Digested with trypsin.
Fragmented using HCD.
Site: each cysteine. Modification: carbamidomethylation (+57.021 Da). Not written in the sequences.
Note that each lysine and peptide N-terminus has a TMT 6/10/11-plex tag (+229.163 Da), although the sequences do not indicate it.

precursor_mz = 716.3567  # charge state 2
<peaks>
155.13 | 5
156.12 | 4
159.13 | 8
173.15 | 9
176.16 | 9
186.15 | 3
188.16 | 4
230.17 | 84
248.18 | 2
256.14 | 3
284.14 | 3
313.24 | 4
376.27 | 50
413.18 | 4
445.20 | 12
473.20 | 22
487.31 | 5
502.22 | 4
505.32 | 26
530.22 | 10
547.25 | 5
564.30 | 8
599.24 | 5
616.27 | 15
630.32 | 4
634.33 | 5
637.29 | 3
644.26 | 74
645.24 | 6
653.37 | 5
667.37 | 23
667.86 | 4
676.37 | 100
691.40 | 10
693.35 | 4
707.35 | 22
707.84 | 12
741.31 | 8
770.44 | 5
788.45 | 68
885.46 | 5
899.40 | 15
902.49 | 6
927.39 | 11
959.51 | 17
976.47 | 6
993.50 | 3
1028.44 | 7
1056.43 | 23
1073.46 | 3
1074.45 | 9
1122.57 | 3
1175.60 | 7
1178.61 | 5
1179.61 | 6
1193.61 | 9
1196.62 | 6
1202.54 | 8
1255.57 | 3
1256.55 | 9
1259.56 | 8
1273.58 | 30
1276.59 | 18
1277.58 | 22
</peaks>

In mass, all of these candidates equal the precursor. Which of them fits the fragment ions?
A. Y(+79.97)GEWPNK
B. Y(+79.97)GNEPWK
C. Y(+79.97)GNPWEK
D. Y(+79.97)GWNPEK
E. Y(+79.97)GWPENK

C. In terms of matched b and y ions, the counts are 6 for A, 8 for B, 12 for C, 8 for D and 6 for E.

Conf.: 0.99
Ions assigned: 230.17 tag ion | 256.14 int PW-CO | 284.14 int PW | 376.27 y1 | 413.18 int PWE | 445.20 a1 | 473.20 b1 | 487.31 y2-H2O | 502.22 a2 | 505.32 y2 | 530.22 b2 | 616.27 a3 | 644.26 b3 | 667.37 parent-H3PO4(2+) | 691.40 y3 | 707.35 parent-H2O(2+) | 707.84 parent-NH3(2+) | 741.31 b4 | 770.44 y4-H2O | 788.45 y4 | 885.46 y5-NH3 | 899.40 a5 | 902.49 y5 | 927.39 b5 | 959.51 y6 | 1028.44 a6 | 1056.43 b6